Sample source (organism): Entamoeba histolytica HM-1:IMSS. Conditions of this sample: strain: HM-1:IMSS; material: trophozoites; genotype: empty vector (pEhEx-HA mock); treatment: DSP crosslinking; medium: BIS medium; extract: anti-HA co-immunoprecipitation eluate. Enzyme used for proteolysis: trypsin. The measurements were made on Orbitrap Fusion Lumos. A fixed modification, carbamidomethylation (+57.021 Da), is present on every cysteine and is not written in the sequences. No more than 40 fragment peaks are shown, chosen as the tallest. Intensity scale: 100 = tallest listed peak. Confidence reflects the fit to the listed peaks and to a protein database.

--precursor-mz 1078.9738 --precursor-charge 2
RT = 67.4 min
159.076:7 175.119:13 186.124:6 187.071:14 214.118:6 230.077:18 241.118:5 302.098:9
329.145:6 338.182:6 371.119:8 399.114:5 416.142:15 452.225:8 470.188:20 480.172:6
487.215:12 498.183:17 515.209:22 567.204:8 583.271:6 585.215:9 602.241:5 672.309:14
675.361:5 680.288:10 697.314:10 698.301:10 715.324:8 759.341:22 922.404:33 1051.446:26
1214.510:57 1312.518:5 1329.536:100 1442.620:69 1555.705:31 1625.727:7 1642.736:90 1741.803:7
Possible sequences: {"GEDNVSLIDYEYSGYNYR": "firm, 99%"}
Chemical formula: C95H133N23O35
Explained intensity: 90%
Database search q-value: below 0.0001
Source protein: ethanolamine kinase (EHI_152340, C4LSS1)
Position in protein: 254-271
Measured neutral mass: 2155.933 Da
Residues the ladder does not order: G1-E2, G14-Y15
Ion assignments: 175.119: y1+, 338.182: y2+, 452.225: y3+, 672.309: y5+, 759.341: y6+, 922.404: y7+, 1051.446: y8+, 1214.510: y9+, 1329.536: y10+, 1442.620: y11+, 1555.705: y12+, 1642.736: y13+, 1741.803: y14+, 187.071: b2+, 302.098: b3+, 416.142: b4+, 515.209: b5+, 602.241: b6+, 715.324: b7+, 1312.518: y10-NH3+, 399.114: b4-NH3+, 498.183: b5-NH3+, 585.215: b6-NH3+, 697.314: b7-H2O+, 698.301: b7-NH3+, 159.076: a2+, 487.215: a5+, 186.124: int NV-CO, 214.118: int NV, 230.077: int DN, 329.145: int DNV